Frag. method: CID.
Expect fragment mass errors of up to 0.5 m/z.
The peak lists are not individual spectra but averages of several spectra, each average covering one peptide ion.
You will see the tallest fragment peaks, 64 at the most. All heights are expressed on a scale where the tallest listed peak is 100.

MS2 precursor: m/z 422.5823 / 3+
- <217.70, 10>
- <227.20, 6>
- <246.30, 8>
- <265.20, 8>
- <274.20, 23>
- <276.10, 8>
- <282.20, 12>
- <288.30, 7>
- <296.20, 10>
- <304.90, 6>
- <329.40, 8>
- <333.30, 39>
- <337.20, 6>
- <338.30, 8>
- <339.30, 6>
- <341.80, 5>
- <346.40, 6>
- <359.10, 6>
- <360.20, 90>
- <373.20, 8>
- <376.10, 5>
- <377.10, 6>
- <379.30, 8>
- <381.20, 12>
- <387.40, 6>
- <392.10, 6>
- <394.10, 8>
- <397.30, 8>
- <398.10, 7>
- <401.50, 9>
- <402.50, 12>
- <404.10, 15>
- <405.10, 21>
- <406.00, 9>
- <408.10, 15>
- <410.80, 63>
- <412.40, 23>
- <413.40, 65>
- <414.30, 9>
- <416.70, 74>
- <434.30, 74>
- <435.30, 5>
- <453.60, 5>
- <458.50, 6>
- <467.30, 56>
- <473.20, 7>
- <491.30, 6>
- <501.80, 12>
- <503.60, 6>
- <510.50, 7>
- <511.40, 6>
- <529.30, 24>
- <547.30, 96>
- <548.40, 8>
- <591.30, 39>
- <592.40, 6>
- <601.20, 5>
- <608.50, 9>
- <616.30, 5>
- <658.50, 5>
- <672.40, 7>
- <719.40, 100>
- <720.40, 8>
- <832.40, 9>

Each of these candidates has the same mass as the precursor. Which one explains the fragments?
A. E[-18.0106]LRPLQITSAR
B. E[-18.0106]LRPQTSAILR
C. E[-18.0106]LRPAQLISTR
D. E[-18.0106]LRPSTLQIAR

E[-18.0106]LRPLQITSAR (A).

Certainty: almost certain
Ion assignments: {"y_4++": 217.70, "y_5-H2O++": 265.20, "y_5++": 274.20, "b_5++": 296.20, "y_6-H2O++": 329.40, "y_3": 333.30, "y_6++": 338.30, "b_6++": 360.20, "b_3": 381.20, "y_4": 434.30, "y_4 iso1": 435.30, "b_8++": 467.30, "b_9-H2O++": 501.80, "y_5-H2O": 529.30, "y_5": 547.30, "y_5 iso1": 548.40, "b_5": 591.30, "b_5 iso1": 592.40, "b_6": 719.40, "b_6 iso1": 720.40, "b_7": 832.40}